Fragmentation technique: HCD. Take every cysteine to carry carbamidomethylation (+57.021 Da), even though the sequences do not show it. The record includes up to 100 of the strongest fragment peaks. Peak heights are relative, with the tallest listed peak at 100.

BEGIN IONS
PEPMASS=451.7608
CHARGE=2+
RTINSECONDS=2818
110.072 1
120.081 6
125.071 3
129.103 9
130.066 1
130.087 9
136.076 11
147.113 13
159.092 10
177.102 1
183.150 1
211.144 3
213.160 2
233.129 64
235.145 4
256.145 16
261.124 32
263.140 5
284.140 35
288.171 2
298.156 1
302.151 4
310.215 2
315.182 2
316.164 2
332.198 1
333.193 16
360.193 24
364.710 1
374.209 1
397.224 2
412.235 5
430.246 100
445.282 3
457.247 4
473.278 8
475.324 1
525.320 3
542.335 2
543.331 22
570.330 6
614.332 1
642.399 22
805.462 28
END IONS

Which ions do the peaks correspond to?
y(1) +K	147.11
y(2) +W	333.19
y(3) +P	430.25
y(4) +L	543.33
y(5) +V	642.40
y(6) +Y	805.46
b(2) +PY	261.12
b(3) +V	360.19
b(4) +L	473.28
b(5) +P	570.33
y(1)-H2O	129.10
y(1)-NH3	130.09
y(2)-H2O	315.18
y(2)-NH3	316.16
y(3)-H2O	412.24
y(4)-H2O	525.32
a(2)	233.13
a(3)	332.20
a(4)	445.28
a(5)	542.34
internal-LP-CO	183.15
internal-LP	211.14
internal-VL	213.16
internal-YV-CO	235.15
internal-PW-CO	256.15
internal-YV	263.14
internal-PW	284.14
internal-VLP	310.22
internal-LPW	397.22
imm(Y)	136.08
imm(W)	159.09

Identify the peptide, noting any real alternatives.
* PYVLPWK | very strong

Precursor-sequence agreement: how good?
The m/z should be 451.7604 in theory, so the error is +1.0 ppm.